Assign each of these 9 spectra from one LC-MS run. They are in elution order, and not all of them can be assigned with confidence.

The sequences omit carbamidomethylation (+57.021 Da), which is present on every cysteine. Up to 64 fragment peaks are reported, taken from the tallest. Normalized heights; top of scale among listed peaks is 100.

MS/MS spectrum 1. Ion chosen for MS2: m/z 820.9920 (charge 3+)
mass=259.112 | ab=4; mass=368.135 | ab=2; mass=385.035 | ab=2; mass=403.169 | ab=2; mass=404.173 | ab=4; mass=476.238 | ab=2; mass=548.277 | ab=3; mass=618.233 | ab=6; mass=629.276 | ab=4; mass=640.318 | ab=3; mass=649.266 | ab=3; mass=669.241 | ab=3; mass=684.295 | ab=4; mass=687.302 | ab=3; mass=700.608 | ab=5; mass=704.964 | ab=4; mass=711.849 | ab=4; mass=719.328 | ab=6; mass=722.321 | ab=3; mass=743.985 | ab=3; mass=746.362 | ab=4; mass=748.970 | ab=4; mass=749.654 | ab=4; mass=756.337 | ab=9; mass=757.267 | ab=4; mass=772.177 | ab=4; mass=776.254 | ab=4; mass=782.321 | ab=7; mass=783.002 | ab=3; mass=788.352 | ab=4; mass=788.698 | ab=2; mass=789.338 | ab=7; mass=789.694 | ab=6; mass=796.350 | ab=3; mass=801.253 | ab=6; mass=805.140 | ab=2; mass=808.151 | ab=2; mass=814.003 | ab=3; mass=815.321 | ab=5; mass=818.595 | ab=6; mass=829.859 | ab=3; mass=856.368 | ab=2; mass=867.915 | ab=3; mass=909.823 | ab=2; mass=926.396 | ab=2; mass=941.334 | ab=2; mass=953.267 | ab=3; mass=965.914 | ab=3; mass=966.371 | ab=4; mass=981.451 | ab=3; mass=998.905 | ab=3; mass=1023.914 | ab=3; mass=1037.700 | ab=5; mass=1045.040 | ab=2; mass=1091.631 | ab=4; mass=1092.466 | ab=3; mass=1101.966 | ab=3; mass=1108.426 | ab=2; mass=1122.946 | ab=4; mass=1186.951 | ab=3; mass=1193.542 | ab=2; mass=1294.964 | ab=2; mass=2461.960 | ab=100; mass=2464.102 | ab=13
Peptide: TDANESSS[+79.9663]S[+79.9663]PEIRDQHADDVK, probability 0.85
Mods: phosphorylation on S8 and phosphorylation on S9
Bond coverage: 4 of 20
Assigned peaks:
b6+: 618.233
prec-NH3+++: 815.321
y19++: 1122.946
y19+++: 748.970
y12++: 711.849
y13-H3PO4++: 746.362
y14-H3PO4++: 829.859
y4+: 476.238

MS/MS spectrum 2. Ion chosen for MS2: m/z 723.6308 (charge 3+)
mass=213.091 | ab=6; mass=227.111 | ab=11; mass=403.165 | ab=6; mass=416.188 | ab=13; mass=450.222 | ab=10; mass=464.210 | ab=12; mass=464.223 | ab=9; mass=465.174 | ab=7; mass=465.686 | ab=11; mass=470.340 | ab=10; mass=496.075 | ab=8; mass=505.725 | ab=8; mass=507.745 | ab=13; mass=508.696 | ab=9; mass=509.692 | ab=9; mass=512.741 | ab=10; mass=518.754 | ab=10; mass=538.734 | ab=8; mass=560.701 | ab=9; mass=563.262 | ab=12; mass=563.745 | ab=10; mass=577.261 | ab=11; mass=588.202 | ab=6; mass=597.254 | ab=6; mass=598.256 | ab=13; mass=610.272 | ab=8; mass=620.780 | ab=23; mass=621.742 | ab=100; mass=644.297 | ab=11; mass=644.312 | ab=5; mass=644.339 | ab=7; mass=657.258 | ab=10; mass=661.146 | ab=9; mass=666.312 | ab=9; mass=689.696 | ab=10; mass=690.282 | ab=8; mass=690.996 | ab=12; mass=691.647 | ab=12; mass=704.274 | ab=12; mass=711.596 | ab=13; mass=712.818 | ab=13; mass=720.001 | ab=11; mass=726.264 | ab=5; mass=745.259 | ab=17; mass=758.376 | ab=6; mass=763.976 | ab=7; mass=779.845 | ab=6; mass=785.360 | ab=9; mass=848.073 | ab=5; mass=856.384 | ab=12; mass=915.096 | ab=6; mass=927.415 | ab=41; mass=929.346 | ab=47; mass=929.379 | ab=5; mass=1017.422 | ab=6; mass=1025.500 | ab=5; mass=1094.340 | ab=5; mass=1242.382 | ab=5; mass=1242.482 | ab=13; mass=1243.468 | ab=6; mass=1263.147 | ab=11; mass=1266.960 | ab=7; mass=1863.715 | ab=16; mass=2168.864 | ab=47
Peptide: SRSEPSPDAPESPSSCS[+79.9663]PSK, probability 0.70; SRSEPSPDAPESPSSCSPS[+79.9663]K, probability 0.15; SRSEPSPDAPESPSS[+79.9663]CSPSK, probability 0.05
The peaks do not settle the modification site.
Assigned peaks (first sequence):
y11++: 621.742
y8+: 929.346
b9+: 927.415
b12++: 620.780
y6+: 745.259
y8-H3PO4++: 416.188
b14++: 712.818
y11+: 1242.482
b9++: 464.210
b8+: 856.384
b6+: 644.297
b2-NH3+: 227.111
b11++: 577.261
b10++: 512.741
y12++: 657.258
y9++: 508.696
y8++: 465.174
int(PDAPES): 597.254

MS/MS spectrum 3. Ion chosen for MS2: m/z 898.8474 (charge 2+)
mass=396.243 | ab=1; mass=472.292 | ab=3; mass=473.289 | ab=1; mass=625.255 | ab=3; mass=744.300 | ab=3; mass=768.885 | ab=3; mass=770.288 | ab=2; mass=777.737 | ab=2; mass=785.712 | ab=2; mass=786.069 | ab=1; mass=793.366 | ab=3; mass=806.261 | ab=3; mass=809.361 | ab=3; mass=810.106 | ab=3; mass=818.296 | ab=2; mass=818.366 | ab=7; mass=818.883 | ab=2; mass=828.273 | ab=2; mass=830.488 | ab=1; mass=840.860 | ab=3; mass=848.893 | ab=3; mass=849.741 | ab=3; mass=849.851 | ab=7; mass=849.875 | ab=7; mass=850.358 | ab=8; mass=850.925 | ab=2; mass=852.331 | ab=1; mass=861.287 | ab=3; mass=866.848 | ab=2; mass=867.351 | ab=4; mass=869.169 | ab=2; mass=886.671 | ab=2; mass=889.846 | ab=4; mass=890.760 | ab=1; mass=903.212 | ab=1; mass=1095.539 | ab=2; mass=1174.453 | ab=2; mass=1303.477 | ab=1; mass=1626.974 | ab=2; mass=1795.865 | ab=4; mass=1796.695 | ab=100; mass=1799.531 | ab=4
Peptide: RGS[+79.9663]LEM[+15.9949]SS[+79.9663]DGEPLSR, probability 0.55; RGS[+79.9663]LEM[+15.9949]S[+79.9663]SDGEPLSR, probability 0.20; RGS[+79.9663]LEM[+15.9949]SSDGEPLS[+79.9663]R, probability 0.10
The peaks do not settle the modification site.
Assigned peaks (first sequence):
prec+: 1796.695
prec-H3PO4++ isotope: 850.358
prec-H3PO4++: 849.851
prec-CH4SO++ isotope: 867.351
prec-H2O++: 889.846
y4+: 472.292
y10+: 1174.453
prec-CH4SO++: 866.848
b6+: 770.288
y11+: 1303.477
b4-H3PO4+: 396.243

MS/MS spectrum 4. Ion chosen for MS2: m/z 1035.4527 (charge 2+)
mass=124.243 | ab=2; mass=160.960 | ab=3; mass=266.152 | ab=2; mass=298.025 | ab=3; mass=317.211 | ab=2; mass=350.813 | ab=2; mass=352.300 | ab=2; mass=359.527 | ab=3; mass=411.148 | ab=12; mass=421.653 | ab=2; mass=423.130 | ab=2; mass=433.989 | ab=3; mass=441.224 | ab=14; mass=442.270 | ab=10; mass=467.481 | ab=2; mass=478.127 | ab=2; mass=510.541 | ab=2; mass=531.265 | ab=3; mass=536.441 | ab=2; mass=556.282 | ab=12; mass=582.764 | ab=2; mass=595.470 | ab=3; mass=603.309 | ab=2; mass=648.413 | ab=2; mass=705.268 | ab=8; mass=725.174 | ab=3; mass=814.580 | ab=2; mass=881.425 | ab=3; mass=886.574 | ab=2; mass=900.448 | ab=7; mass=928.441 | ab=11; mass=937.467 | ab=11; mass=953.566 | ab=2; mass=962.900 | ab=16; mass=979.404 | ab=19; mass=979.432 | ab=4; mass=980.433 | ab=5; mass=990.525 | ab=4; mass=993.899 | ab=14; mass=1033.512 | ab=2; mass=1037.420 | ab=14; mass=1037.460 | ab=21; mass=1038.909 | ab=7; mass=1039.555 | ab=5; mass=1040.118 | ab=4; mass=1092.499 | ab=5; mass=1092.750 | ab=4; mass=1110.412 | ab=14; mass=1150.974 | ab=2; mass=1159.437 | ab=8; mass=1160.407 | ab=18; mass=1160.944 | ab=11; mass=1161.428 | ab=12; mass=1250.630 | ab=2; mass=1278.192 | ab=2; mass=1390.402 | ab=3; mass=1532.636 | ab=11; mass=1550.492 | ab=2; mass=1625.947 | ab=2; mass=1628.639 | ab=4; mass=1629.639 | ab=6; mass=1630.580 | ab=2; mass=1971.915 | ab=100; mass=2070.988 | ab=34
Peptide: RSS[+79.9663]QPSPTAVPASDS[+79.9663]PPTK, probability 0.15; RS[+79.9663]SQPSPTAVPASDS[+79.9663]PPTK, probability 0.15; RSS[+79.9663]QPSPTAVPAS[+79.9663]DSPPTK, probability 0.10; RSSQPS[+79.9663]PTAVPASDS[+79.9663]PPTK, probability 0.05
The peaks do not settle the modification site.
Assigned peaks (first sequence):
y9+: 979.404
b4-H3PO4+: 441.224
y4+: 442.270
b6-H2O+: 705.268
b15+ isotope: 1629.639
b15+: 1628.639
y9-H3PO4+: 881.425

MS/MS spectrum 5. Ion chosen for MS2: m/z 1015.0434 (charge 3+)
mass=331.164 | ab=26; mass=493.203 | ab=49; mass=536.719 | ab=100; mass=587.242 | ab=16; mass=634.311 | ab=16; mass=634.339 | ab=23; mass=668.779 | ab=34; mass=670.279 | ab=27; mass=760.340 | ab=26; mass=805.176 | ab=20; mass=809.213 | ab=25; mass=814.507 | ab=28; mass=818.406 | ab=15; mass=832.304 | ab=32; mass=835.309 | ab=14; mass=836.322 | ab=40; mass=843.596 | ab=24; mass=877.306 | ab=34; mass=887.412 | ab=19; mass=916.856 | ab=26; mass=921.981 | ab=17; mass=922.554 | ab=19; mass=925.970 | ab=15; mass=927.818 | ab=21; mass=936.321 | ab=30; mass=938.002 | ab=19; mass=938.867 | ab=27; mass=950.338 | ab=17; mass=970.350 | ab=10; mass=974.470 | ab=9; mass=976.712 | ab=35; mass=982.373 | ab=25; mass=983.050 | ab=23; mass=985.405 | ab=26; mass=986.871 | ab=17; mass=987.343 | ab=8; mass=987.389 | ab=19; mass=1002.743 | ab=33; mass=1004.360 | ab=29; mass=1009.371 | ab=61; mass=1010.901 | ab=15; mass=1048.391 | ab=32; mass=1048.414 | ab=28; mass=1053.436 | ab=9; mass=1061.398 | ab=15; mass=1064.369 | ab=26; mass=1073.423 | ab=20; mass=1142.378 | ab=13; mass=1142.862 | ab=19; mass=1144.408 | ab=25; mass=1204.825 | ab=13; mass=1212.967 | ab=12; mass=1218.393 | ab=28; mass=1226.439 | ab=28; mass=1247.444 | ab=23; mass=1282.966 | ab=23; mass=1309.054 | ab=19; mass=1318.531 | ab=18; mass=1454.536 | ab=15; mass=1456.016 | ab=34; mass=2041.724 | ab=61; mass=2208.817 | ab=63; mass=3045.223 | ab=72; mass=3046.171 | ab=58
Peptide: SGSMEEDVDTS[+79.9663]PGGDYYTSPSS[+79.9663]PTSSSR, probability 0.25; SGSMEEDVDTSPGGDYY[+79.9663]TSPSS[+79.9663]PTSSSR, probability 0.20; SGSMEEDVDTSPGGDY[+79.9663]YTSPSS[+79.9663]PTSSSR, probability 0.15; SGSMEEDVDTS[+79.9663]PGGDYYTSPS[+79.9663]SPTSSSR, probability 0.05
The peaks do not settle the modification site.
Assigned peaks (first sequence):
y10++: 536.719
y20+: 2208.817
prec-NH3+++: 1009.371
y9++: 493.203
y15++: 836.322
y12++: 668.779
b11+: 1218.393
y9+: 985.405
prec-H3PO4+++: 982.373
y9-H3PO4+: 887.412
y12-H2O+: 1318.531
b9+: 950.338
y6+: 634.311
y11++: 587.242
b8+: 835.309
y10-H3PO4+: 974.470

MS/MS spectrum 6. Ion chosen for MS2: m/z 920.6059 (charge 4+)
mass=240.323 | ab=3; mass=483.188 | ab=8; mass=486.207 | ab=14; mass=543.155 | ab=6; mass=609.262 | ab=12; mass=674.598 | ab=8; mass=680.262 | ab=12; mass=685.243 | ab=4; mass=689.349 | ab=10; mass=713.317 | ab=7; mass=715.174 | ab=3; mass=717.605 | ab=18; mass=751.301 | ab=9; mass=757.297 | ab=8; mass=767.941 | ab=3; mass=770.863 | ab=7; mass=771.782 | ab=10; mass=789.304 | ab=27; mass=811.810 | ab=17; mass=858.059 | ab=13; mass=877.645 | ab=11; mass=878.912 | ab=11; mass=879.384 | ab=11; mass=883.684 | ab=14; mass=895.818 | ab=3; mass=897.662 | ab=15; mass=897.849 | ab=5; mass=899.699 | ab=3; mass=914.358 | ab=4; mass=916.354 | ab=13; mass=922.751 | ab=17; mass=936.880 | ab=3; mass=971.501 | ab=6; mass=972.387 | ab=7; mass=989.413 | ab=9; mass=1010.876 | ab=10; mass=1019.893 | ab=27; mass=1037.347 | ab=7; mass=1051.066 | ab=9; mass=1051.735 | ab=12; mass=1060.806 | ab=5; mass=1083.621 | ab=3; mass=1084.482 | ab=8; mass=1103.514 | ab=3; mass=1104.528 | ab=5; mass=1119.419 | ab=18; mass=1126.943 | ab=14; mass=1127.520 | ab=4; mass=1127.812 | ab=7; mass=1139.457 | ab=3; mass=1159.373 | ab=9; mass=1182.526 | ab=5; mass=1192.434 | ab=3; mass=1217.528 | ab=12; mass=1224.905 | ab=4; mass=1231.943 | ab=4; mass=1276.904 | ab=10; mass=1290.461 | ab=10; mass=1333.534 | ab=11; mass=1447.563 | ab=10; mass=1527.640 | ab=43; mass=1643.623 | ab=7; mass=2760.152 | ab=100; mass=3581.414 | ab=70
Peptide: no reliable match

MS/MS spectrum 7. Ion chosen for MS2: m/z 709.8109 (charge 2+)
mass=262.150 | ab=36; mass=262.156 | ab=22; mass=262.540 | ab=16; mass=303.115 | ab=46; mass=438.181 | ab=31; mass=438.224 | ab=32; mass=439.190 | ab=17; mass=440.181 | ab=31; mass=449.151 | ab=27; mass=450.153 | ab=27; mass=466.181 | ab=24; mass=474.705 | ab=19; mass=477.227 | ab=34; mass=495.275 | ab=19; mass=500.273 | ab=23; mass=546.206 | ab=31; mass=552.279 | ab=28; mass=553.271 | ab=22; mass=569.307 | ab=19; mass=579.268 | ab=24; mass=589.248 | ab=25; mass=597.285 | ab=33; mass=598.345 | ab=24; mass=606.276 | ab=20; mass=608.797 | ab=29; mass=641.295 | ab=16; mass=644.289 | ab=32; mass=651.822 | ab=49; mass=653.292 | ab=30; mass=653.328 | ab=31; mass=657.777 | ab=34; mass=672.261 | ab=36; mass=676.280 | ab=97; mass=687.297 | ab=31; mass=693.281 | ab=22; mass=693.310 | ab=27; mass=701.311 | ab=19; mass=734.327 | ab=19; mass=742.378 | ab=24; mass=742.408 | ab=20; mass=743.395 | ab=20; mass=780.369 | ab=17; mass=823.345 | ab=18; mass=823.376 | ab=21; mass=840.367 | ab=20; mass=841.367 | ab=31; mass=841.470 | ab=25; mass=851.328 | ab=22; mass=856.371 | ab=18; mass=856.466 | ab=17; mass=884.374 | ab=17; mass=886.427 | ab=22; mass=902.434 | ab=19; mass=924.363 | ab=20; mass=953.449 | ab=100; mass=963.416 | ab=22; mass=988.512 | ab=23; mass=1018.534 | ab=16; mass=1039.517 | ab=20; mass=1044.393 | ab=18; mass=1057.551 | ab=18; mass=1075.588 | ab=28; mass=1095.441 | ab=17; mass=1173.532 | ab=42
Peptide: NMGYLNSS[+79.9663]PLSR, probability 0.85; NMGYLNS[+79.9663]SPLSR, probability 0.05; NMGYLNSSPLS[+79.9663]R, probability 0.05
The peaks do not settle the modification site.
Mods: phosphorylation on S8
Bond coverage: 7 of 11
Assigned peaks (first sequence):
y8+: 953.449
b6-NH3+: 676.280
b3+: 303.115
y10+: 1173.532
y2+: 262.150
y8++: 477.227
y11-NH3++: 644.289
a4+: 438.181
b4-NH3+: 449.151
b6+: 693.310
b5+: 579.268
y7-H3PO4+: 742.378
b4+: 466.181
y7+: 840.367
prec-NH3++: 701.311
y7-NH3+: 823.345
b9+: 1044.393
y9-H3PO4+: 1018.534

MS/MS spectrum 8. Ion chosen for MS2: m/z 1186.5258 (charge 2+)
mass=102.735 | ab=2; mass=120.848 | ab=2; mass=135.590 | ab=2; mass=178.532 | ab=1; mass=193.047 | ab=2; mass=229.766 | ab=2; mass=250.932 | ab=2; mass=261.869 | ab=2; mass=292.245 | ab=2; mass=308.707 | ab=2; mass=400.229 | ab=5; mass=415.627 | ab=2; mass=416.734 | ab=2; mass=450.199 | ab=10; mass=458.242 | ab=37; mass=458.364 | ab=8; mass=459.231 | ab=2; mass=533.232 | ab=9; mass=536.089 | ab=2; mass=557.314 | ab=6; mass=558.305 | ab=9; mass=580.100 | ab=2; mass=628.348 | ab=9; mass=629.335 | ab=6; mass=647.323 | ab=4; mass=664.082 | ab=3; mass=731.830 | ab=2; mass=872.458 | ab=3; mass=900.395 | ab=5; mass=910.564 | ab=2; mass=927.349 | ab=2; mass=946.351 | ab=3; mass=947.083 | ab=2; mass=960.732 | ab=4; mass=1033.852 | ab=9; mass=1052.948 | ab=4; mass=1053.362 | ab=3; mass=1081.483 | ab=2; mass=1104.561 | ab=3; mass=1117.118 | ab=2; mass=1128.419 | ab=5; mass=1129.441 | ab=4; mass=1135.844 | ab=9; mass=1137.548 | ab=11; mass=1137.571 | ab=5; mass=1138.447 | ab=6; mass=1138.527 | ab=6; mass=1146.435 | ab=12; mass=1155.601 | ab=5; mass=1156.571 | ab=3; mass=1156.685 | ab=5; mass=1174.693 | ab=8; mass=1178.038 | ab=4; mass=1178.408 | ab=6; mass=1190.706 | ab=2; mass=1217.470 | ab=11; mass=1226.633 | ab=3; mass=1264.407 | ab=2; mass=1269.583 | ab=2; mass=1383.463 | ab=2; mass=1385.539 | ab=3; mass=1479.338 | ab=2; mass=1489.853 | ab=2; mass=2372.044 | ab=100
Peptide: SAYQTIDS[+79.9663]AEAPADPFAVPEGR, probability 0.75; SAYQT[+79.9663]IDSAEAPADPFAVPEGR, probability 0.15
The peaks do not settle the modification site.
Assigned peaks (first sequence):
prec+: 2372.044
y4+: 458.242
b10+: 1146.435
b11+: 1217.470
prec-H3PO4++: 1137.548
b4+: 450.199
y6+: 628.348
b5-H2O+: 533.232
y5+: 557.314
y11-H2O+: 1137.571
y11+: 1155.601
b10-H2O+: 1128.419
b8+: 946.351
b13+: 1385.539
y12+: 1226.633
y8+: 872.458

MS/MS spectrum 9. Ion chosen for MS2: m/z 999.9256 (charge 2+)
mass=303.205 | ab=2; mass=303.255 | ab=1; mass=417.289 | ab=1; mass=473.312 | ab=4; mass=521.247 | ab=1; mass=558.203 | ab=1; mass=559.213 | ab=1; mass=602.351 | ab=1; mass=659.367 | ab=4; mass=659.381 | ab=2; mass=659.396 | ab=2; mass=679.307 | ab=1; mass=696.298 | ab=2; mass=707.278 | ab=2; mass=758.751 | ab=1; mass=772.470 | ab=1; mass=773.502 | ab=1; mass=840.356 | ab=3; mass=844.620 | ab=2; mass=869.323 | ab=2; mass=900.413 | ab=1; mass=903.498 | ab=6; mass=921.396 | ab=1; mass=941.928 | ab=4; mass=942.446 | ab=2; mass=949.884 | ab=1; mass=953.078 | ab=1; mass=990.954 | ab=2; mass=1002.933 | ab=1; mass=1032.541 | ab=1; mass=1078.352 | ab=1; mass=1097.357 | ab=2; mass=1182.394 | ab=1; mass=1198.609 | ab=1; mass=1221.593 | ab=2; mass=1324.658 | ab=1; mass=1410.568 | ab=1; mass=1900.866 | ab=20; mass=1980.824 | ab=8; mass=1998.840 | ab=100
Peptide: TGYES[+79.9663]GEYEMLGEGLGVK, probability 0.75; TGY[+79.9663]ESGEYEMLGEGLGVK, probability 0.10
The peaks do not settle the modification site.
Assigned peaks (first sequence):
prec+: 1998.840
y9+: 903.498
y7+: 659.367
y5+: 473.312
b8-H3PO4+: 869.323
y3+: 303.205
y6+: 602.351
y8+: 772.470
y10+: 1032.541
y17-H3PO4++: 900.413
b9-H2O+: 1078.352
y12+: 1324.658

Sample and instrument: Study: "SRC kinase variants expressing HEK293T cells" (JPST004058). The sample material stems from Homo sapiens. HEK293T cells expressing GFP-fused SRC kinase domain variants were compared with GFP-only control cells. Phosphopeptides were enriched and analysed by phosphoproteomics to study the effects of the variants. Recorded for this sample: strain: HEK293T; material: cell lysate; extract: TiO2 phosphopeptide enrichment; genotype: GFP only (control). Digestion of the proteins employed trypsin.